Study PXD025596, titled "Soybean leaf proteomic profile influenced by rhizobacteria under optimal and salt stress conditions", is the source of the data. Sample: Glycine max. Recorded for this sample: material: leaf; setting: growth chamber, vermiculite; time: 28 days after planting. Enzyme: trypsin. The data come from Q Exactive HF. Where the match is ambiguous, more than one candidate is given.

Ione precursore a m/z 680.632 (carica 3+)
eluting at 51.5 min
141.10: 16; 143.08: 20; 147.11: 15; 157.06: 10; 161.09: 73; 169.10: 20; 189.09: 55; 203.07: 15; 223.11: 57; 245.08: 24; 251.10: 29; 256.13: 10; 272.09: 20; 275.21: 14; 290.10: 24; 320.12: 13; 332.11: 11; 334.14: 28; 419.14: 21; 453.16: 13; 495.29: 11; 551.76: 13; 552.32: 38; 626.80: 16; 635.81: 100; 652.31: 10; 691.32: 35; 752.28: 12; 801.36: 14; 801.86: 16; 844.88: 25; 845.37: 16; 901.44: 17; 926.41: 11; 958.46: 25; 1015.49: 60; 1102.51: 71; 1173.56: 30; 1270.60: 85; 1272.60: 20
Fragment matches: 147.11 = y1; 275.21 = y2; 495.29 = y4; 552.32 = y5; 901.44 = y8; 958.46 = y9; 1015.49 = y10; 1102.51 = y11; 551.76 = y11 2+; 1173.56 = y12; 1270.60 = y13; 635.81 = y13 2+; 801.36 = y16 2+; 844.88 = y17 2+; 926.41 = y18 2+; 189.09 = b2; 626.80 = y13-H2O 2+; 691.32 = y14-H2O 2+; 334.14 = b3-H2O; 752.28 = b7-H2O; 161.09 = a2; 141.10 = int PA-CO; 169.10 = int PA; 203.07 = int SD; 223.11 = int SY-CO; 245.08 = int DE; 251.10 = int SY; 256.13 = int PAS; 272.09 = int SSD-H2O; 290.10 = int SSD; 332.11 = int SDE; 419.14 = int SSDE; 453.16 = int YSSD; 801.86 = y16 2+ iso1
ID: TSYSSDEPASGGGYEGGYKK
Match probability: 99%
Formula: C87H126N22O35
Calculated mass: 2038.8756 Da
Matched intensity: 92%
Neutral mass: 2038.874 Da